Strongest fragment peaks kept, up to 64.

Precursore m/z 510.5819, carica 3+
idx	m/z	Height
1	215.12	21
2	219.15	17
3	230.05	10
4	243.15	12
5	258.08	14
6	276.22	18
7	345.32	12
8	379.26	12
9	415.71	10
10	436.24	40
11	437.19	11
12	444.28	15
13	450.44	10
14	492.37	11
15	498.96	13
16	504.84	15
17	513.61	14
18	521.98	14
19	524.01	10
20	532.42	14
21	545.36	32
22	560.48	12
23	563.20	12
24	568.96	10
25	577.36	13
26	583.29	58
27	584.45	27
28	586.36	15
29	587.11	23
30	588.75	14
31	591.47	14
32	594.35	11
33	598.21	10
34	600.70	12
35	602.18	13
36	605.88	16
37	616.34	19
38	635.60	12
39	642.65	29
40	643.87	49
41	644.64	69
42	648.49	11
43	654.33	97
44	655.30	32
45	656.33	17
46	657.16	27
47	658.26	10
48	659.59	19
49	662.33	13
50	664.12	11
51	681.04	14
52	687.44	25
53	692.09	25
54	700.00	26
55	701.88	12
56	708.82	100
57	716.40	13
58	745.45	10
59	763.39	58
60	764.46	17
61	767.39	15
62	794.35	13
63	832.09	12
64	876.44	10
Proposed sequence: FATKEDAIAFC(cam)EK, probability 99%
PTMs: carbamidomethylation on C11; Monoisotopic mass: 1528.7232 Da; Matched intensity: 34%; Bonds covered: 9 of 12; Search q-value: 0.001; Taxon: Caenorhabditis elegans; Residues the ladder does not order: K4-E5, D6-A7, E12-K13
What each peak is: b2+ at 219.15; y2+ at 276.22; y3+ at 436.24; y3+ isotope at 437.19; b5+ at 577.36; y4+ at 583.29; y4+ isotope at 584.45; y10++ at 605.88; y5+ at 654.33; y5+ isotope at 655.30; y12++ at 692.09; b7+ at 763.39; b7+ isotope at 764.46; y6+ at 767.39; b8+ at 876.44

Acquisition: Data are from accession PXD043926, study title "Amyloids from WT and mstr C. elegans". The biological material was derived from Caenorhabditis elegans. Experimental condition: strain: N2; genotype: wild type; material: whole worms; time: young adult; extract: amyloid enrichment (water-recovered, NaCl-precipitated insoluble fraction). For digestion, trypsin was used. Measured on Orbitrap Fusion Lumos (HCD). Low-resolution MS/MS; allow 0.5 m/z on fragment masses.